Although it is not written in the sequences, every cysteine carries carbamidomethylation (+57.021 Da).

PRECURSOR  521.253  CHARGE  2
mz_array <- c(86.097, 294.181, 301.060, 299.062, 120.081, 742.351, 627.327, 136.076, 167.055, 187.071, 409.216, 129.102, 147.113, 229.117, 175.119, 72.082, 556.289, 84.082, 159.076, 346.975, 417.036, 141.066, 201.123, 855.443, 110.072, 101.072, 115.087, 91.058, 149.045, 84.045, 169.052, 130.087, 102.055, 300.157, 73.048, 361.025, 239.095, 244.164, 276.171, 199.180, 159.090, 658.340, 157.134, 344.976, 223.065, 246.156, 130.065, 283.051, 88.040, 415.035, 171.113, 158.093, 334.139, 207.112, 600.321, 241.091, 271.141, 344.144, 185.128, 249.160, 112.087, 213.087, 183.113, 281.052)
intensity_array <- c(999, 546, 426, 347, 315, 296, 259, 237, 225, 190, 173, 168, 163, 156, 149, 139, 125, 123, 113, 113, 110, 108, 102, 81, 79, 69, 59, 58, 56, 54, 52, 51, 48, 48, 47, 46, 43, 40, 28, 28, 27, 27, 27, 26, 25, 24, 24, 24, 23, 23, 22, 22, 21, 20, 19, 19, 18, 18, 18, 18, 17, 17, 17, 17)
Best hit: ADLDAFYAR [confident, 99%]
Elemental formula: C47H68N12O15; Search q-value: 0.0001; Protein's organism: Paracoccus denitrificans; Neutral mass: 1040.491 Da
Explained peaks: 86.097 [immonium L/I], 88.040 [immonium D], 112.087 [immonium R-NH3], 120.081 [immonium F], 136.076 [immonium Y], 158.093 [y1-NH3], 159.076 [a2], 175.119 [y1], 187.071 [b2], 201.123 [int DL-CO], 229.117 [int DL], 246.156 [y2], 300.157 [b3], 334.139 [int DAF], 344.144 [int DLD], 409.216 [y3], 556.289 [y4], 627.327 [y5], 742.351 [y6], 855.443 [y7]

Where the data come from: The biological material was derived from Paracoccus denitrificans PD1222. Sample conditions: strain: PD1222; material: cells; time: mid-exponential phase; extract: SDS lysate, tryptic peptides (SP3). Proteins were subjected to digestion with trypsin. Instrument of acquisition: Q Exactive.